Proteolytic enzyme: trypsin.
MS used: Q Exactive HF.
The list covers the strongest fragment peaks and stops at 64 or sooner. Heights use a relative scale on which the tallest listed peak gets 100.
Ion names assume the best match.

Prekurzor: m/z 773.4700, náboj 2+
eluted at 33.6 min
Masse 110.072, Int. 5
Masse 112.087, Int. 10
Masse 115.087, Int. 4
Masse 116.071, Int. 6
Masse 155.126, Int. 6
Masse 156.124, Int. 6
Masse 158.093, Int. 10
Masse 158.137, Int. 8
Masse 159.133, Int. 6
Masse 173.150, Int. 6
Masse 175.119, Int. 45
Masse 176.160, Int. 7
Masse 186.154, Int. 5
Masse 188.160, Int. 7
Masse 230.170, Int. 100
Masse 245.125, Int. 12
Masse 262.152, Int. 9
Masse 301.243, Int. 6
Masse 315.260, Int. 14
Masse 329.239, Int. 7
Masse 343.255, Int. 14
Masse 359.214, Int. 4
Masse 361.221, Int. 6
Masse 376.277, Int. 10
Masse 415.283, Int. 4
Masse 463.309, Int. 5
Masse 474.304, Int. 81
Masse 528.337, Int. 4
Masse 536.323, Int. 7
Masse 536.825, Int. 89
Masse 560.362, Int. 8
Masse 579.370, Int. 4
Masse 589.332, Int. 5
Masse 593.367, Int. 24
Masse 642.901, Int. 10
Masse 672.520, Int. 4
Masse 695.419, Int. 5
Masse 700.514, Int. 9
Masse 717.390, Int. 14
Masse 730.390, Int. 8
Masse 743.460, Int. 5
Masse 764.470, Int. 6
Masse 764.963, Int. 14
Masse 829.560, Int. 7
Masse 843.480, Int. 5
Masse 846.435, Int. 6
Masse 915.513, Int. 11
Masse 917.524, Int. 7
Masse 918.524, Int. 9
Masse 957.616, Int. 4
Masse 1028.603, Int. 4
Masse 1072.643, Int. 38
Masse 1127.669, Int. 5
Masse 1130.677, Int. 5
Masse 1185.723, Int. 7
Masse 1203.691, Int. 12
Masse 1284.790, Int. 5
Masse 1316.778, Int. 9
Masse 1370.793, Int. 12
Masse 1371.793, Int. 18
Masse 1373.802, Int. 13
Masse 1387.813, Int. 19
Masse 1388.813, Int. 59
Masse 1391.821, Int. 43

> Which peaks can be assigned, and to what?
* 175.119 = y1+
* 262.152 = y2+
* 361.221 = y3+
* 474.304 = y4+
* 589.332 = y5+
* 717.390 = y6+
* 846.435 = y7+
* 1203.691 = y8+
* 343.255 = b1+
* 700.514 = b2+
* 829.560 = b3+
* 957.616 = b4+
* 1072.643 = b5+
* 536.825 = b5++
* 1185.723 = b6+
* 593.367 = b6++
* 1284.790 = b7+
* 642.901 = b7++
* 158.093 = y1-NH3+
* 245.125 = y2-NH3+
* 315.260 = a1+
* 672.520 = a2+
* 764.470 = prec-H2O++
* 764.963 = prec-NH3++
* 730.390 = int(K[+229.1629]EQD)
* 112.087 = imm R-NH3
* 230.170 = tag ion

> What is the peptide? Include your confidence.
[+229.1629]-IK[+229.1629]EQDLVSR
Confidence in the match: good